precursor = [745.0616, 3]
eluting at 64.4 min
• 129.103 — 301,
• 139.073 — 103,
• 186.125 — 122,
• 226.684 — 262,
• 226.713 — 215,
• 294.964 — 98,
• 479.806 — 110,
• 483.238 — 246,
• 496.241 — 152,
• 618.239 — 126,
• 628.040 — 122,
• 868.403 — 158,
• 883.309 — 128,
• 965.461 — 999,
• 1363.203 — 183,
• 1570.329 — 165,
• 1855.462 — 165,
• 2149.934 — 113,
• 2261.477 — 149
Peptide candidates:
#1 GKEDALVTKNLVPGESVYGEK - 0.60
Annotated peaks: 496.241 = y4; 868.403 = y8; 965.461 = y9; 483.238 = y9²⁺; 186.125 = b2; 129.103 = y1-H2O

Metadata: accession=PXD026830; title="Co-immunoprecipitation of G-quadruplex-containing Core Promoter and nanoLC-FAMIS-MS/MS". This sample is of Homo sapiens origin. Sample conditions: strain: HEK293T; material: nuclear extract; extract: pull-down with biotinylated G4-containing core promoter DNA; treatment: TMPyP4; dose: 20 µM. The proteins had been digested by trypsin. Which instrument and fragmentation? Orbitrap Exploris 480 and HCD.